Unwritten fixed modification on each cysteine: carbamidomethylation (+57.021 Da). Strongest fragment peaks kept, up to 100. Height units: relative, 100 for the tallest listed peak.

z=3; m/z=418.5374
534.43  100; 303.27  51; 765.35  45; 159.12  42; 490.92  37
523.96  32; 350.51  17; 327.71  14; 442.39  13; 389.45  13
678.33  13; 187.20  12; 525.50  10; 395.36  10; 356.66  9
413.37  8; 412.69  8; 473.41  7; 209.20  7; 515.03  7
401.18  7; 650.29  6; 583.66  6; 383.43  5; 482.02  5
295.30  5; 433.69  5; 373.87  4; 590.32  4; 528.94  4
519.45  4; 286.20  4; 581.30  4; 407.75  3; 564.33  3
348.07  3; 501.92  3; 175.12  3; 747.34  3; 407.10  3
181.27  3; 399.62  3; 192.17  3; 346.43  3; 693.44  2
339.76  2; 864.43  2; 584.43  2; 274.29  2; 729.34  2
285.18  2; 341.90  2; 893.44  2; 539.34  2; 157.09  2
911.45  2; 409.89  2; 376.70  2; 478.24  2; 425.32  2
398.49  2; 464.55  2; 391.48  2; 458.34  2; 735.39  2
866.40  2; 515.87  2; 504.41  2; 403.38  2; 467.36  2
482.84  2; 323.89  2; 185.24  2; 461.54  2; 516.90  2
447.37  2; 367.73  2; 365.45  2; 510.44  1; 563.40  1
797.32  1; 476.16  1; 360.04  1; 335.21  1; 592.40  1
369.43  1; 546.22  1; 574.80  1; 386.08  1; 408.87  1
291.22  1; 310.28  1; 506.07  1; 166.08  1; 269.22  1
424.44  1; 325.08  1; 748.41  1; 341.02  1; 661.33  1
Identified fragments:
175.12  y1
303.27  y2
590.32  y5
373.87  y6++
442.39  y7++
490.92  y8++
327.71  y8+++
534.43  y9++
356.66  y9+++
187.20  b2
285.18  y2-H2O
525.50  y9-H2O++
350.51  y9-H2O+++
159.12  a2
Proposed peptide: SVSPHRGDDQR, 99%
Mods: none; Calculated mass: 1252.5909 Da; Precursor mass error: -0.4 ppm; Intensity explained: 50%; Bonds covered: 7 of 10; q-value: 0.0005; From protein: Regulating synaptic membrane exocytosis protein 1 isoform X1 (RIMS1, A0ABM5GDQ8); Location: 985-995; Organism: Pogona vitticeps; Neutral mass: 1252.590 Da; Order taken from the database: S1-V2, G7-D9

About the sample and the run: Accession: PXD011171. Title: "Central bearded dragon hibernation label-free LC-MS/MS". Sample from Pogona vitticeps. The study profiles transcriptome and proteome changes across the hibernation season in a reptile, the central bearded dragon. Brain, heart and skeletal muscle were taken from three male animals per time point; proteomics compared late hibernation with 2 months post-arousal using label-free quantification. Proteolytic enzyme: trypsin. Which instrument? Orbitrap Fusion Lumos. MS2 resolution: low (0.5 m/z tolerance).